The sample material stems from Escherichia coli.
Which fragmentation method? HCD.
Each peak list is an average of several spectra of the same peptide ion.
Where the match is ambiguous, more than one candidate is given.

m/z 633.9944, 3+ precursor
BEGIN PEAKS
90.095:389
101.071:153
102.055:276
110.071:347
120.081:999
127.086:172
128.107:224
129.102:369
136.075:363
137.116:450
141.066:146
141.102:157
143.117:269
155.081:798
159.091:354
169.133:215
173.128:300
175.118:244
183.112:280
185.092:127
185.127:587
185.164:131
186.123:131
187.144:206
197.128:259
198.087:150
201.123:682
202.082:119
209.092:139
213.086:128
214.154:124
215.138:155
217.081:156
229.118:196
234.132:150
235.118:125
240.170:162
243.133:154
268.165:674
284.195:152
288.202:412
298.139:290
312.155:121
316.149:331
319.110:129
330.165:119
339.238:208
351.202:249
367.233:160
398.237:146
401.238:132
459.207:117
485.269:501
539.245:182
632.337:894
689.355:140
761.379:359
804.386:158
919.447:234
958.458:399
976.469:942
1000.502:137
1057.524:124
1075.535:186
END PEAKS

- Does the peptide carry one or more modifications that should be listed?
  Yes. Modification entry: a heavy SILAC label on R18.

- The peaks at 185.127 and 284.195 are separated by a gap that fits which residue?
  Delta = 99.068; match: valine (V) (residue mass 99.068).

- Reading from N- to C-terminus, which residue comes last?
  R, arginine.

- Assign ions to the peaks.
  102.055 immonium E, 120.081 immonium F, 127.086 int(PG-CO), 155.081 int(PG), 173.128 a2, 183.112 b2-H2O, 185.127 y1, 201.123 b2, 202.082 int(SN), 215.138 int(IE-CO), 217.081 int(TD), 229.118 int(DI), 234.132 y4-H2O^2, 243.133 int(IE), 268.165 int(PGL), 284.195 y2, 298.139 b3-H2O, 312.155 int(TDI-H2O), 316.149 b3, 330.165 int(TDI), 367.233 int(PGLV), 398.237 y3, 459.207 int(TDIE), 485.269 y4, 632.337 y5, 761.379 y6, 919.447 y8, 958.458 y9-H2O, 976.469 y9, 1057.524 y10-H2O, 1075.535 y10

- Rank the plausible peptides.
  VTDIEPGLVGGTEFSNVR(+10)
Confidence: 0.99

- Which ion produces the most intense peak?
  The ion observed at m/z 120.081 is immonium F. It represents the immonium ion of phenylalanine.

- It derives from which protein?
  NADP-dependent 3-hydroxy acid dehydrogenase YdfG (ydfG, P39831), residues 172 to 189.